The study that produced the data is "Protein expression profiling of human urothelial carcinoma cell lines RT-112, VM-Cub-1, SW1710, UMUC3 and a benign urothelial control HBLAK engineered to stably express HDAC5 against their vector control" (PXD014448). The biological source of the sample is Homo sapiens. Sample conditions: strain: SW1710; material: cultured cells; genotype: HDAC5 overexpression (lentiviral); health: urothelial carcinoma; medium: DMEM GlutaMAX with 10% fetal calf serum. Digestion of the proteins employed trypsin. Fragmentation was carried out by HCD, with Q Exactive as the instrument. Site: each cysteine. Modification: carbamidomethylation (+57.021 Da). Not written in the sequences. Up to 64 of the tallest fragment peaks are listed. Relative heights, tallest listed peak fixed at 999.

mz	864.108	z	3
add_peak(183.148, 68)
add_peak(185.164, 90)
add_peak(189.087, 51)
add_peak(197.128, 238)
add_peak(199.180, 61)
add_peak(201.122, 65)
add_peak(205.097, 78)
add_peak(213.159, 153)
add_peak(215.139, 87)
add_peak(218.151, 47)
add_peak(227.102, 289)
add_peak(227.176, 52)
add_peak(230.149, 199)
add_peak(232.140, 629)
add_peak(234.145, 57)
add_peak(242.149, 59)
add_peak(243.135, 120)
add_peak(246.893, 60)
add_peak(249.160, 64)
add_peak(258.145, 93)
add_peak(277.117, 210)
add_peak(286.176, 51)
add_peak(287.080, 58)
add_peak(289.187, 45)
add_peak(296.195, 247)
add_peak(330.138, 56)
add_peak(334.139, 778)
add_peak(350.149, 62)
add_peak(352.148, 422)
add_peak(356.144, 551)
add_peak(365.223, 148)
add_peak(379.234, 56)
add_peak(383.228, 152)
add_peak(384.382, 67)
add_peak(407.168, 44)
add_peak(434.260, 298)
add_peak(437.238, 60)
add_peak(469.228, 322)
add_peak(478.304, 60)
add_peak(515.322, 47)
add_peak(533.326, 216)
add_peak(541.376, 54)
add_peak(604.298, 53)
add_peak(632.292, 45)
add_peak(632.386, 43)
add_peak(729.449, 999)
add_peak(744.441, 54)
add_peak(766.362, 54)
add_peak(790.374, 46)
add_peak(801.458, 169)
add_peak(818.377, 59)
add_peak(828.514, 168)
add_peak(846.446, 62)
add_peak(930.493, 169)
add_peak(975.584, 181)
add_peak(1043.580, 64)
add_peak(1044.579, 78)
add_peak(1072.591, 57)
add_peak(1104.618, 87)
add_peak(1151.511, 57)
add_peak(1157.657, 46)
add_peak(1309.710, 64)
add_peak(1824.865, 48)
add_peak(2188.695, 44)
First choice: TSYIPEEIYWGFEFVPVVSLSK
Estimated probability: 0.90
Alternative assignments: n/a
Elemental formula: C126H180N24O35
Share of listed intensity explained: 53%
Bonds covered: 10 of 21
From protein: ATP-sensitive inward rectifier potassium channel 15 (KCNJ15, Q99712)
Residues: 298-319
Organism: Homo sapiens
Precursor neutral mass: 2589.302 Da
Residues whose order the peaks leave open: T1-S2, I4-F12, S19-L20, S21-K22
Peak assignments:
| m/z | ion |
|---|---|
| 234.145 | y2 |
| 434.260 | y4 |
| 533.326 | y5 |
| 632.386 | y6 |
| 729.449 | y7 |
| 365.223 | y7^2+ |
| 828.514 | y8 |
| 975.584 | y9 |
| 1104.618 | y10 |
| 189.087 | b2 |
| 352.148 | b3 |
| 515.322 | y5-H2O |
| 334.139 | b3-H2O |
| 286.176 | int VVS |
| 296.195 | int VPV |
| 356.144 | int PEE |
| 383.228 | int PVVS |
| 407.168 | int YWG |
| 469.228 | int IPEE |
| 632.292 | int PEEIY |